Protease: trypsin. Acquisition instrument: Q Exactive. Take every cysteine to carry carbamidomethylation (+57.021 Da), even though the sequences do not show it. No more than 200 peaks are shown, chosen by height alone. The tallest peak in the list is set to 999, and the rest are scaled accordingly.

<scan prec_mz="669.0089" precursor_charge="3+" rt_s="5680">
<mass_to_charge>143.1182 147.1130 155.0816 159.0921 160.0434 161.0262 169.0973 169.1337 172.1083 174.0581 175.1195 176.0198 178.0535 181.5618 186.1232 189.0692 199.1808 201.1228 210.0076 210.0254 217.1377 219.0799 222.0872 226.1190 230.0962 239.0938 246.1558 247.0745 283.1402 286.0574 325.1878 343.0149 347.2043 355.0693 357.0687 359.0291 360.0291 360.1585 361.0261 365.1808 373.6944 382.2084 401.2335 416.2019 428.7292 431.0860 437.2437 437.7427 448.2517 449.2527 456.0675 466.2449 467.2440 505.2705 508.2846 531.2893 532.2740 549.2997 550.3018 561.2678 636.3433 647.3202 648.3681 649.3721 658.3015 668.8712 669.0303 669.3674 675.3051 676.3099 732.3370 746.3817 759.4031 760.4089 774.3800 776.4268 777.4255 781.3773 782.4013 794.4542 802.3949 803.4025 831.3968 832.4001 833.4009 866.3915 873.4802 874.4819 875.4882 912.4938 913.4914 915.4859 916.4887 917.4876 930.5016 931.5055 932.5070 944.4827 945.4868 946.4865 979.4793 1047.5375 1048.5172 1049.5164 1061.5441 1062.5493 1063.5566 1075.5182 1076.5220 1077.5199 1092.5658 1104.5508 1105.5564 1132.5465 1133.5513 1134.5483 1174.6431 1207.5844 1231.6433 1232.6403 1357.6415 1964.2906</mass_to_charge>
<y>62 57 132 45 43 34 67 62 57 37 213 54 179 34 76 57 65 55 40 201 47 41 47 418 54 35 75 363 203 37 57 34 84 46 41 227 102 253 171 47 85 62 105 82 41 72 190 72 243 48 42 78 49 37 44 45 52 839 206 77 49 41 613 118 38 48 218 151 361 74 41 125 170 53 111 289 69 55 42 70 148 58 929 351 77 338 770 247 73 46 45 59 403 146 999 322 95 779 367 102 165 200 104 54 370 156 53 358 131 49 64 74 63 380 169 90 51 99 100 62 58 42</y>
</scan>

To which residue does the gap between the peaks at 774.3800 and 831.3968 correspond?
Gap: 57.0168 | Match: glycine (G) | Residue mass: 57.0215

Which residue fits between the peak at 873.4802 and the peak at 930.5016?
The difference is 57.0214, which corresponds to glycine (G), residue mass 57.0215.

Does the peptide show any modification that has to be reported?
None to report.

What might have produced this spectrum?
1) RMLCNVGLMGPQVTTTAR (firm, 99%)

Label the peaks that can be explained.
930.5016 (y9), 831.3968 (b7), 549.2997 (y5), 944.4827 (b8), 873.4802 (y8), 648.3681 (y6), 226.1190 (int PQ), 916.4887 (a8), 1132.5465 (b10), 1061.5441 (y10), 945.4868 (b8 iso1), 675.3051 (b5), 1075.5182 (b9), 832.4001 (b7 iso1), 931.5055 (y9 iso1), 776.4268 (y7), 874.4819 (y8 iso1), 448.2517 (y4), 175.1195 (y1), 550.3018 (y5 iso1), 283.1402 (int GPQ), 437.2437 (y8^2+), 759.4031 (y7-NH3), 1133.5513 (b10 iso1), 1062.5493 (y10 iso1), 917.4876 (a8 iso1), 155.0816 (int GP), 1076.5220 (b9 iso1), 746.3817 (a6), 649.3721 (y6 iso1), 774.3800 (b6), 401.2335 (b3), 946.4865 (b8 iso2), 1231.6433 (y12), 932.5070 (y9 iso2), 1134.5483 (b10 iso2), 347.2043 (y3), 416.2019 (b7^2+), 833.4009 (b7 iso2), 561.2678 (b4), 246.1558 (y2), 1104.5508 (a10), 676.3099 (b5 iso1), 875.4882 (y8 iso2), 437.7427 (y8^2+ iso1), 777.4255 (y7 iso1), 1105.5564 (a10 iso1), 382.2084 (int GPQV), 1232.6403 (y12 iso1), 803.4025 (a7), 189.0692 (int MG), 325.1878 (int PQV), 201.1228 (b3^2+), 760.4089 (y7-NH3 iso1), 1063.5566 (y10 iso2), 532.2740 (y5-NH3), 1077.5199 (b9 iso2), 449.2527 (y4 iso1), 912.4938 (y9-H2O), 913.4914 (y9-H2O iso1), 531.2893 (y5-H2O), 428.7292 (y8-NH3^2+)

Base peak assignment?
The peak at m/z 930.5016 is the ion y9, which here means the last 9 residues (GPQVTTTAR), charge 1+.

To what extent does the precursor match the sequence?
The m/z calculates to 669.0095, so the error is -0.9 ppm.

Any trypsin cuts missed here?
The missed-cleavage count is 1, with no cut after R1.